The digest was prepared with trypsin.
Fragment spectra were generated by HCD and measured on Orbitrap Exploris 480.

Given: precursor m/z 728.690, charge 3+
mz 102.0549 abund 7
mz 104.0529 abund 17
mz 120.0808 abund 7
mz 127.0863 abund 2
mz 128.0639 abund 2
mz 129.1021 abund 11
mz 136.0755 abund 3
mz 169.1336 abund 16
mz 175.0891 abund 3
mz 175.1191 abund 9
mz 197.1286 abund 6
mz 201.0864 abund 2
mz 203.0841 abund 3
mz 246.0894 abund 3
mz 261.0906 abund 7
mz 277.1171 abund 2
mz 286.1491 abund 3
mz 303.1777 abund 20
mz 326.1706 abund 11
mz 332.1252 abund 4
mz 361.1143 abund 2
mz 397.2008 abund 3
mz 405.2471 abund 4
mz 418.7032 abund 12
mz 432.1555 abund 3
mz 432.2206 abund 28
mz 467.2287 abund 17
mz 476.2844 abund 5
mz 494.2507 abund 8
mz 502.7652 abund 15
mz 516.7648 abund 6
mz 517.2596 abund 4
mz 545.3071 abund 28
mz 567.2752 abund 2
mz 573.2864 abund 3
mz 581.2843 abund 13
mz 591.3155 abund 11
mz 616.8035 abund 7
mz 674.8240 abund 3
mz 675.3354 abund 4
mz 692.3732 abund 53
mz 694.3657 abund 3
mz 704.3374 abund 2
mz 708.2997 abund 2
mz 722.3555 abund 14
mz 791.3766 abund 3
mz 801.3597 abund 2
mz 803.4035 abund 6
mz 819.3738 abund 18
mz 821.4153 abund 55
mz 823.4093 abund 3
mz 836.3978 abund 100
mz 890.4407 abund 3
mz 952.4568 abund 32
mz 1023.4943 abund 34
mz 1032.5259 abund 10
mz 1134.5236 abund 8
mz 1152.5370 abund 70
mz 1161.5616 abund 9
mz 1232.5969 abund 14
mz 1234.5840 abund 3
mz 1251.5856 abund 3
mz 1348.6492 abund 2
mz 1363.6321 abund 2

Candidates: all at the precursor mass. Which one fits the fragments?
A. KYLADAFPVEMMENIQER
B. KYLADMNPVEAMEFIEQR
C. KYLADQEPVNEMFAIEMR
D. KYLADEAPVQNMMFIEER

B (KYLADMNPVEAMEFIEQR). Matching b and y ions: 6 for A, 24 for B, 4 for C and 4 for D.

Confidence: 99%
Peak labels: 102.0549 immonium E, 104.0529 immonium M, 120.0808 immonium F, 136.0755 immonium Y, 169.1336 int(PV-28), 175.0891 int(AM-28), 175.1191 y1, 197.1286 int(PV), 201.0864 int(EA), 203.0841 int(AM), 246.0894 int(MN), 261.0906 int(ME), 277.1171 int(EF), 286.1491 y2-17, 303.1777 y2, 326.1706 int(PVE), 332.1252 int(EAM), 405.2471 b3, 418.7032 b7(2+), 432.1555 int(ADMN), 432.2206 y3, 467.2287 b8(2+), 476.2844 b4, 516.7648 b9(2+), 545.3071 y4, 581.2843 b10(2+), 591.3155 b5, 616.8035 b11(2+), 692.3732 y5, 704.3374 b6-18, 722.3555 b6, 803.4035 y6-18, 819.3738 b7-17, 821.4153 y6, 836.3978 b7, 952.4568 y7, 1023.4943 y8, 1032.5259 b9, 1134.5236 y9-18, 1152.5370 y9, 1161.5616 b10, 1232.5969 b11, 1234.5840 y10-17, 1348.6492 y11, 1363.6321 b12